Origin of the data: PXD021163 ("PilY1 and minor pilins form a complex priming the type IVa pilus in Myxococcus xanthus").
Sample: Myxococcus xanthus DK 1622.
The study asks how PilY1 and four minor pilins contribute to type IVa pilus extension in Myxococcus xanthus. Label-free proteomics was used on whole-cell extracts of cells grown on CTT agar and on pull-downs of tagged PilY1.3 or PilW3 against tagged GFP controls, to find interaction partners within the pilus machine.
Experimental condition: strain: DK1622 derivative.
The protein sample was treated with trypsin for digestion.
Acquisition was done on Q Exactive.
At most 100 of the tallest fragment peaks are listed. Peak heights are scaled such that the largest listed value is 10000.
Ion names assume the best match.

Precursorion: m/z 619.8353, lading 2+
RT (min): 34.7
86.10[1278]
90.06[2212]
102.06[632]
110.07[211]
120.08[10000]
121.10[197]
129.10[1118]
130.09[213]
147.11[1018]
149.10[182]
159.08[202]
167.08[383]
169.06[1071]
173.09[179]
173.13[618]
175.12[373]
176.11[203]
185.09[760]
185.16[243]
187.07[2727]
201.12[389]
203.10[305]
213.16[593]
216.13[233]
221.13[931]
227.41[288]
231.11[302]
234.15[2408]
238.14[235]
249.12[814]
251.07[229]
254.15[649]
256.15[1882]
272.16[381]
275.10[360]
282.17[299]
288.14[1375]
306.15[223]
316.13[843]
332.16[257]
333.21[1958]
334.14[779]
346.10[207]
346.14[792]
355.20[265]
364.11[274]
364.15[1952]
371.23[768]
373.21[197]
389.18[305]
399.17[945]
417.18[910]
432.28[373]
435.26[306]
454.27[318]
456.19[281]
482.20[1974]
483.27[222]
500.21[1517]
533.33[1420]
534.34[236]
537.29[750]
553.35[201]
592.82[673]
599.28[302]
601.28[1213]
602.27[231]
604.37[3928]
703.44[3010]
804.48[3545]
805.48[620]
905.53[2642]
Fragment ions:
  147.11 y1 +K
  234.15 y2 +S
  333.21 y3 +V
  432.28 y4 +V
  533.33 y5 +T
  604.37 y6 +A
  703.44 y7 +V
  804.48 y8 +T
  905.53 y9 +T
  187.07 b2 +EG
  334.14 b3 +F
  129.10 y1-18
  130.09 y1-17
  216.13 y2-18
  169.06 b2-18
  316.13 b3-18
  417.18 b4-18
  102.06 a1
  159.08 a2
  306.15 a3
  173.09 int(AT)
  173.13 int(TV-28)
  185.09 int(TT-18)
  201.12 int(TV)
  203.10 int(TT)
  221.13 int(FT-28)
  231.11 int(FT-18)
  249.12 int(FT)
  254.15 int(TVA-18)
  272.16 int(TVA)
  371.23 int(VATV)
  373.21 int(TTVA)
  120.08 F immonium
Best candidate: EGFTTVATVVSK [0.99]
Theoretical neutral mass: 1237.6554 Da
Bonds covered: 10 of 11
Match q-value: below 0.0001
From protein: Acetyltransferase, GNAT family (MXAN_6704, Q1CXQ2)
Position in protein: 154-165
Precursor neutral mass: 1237.656 Da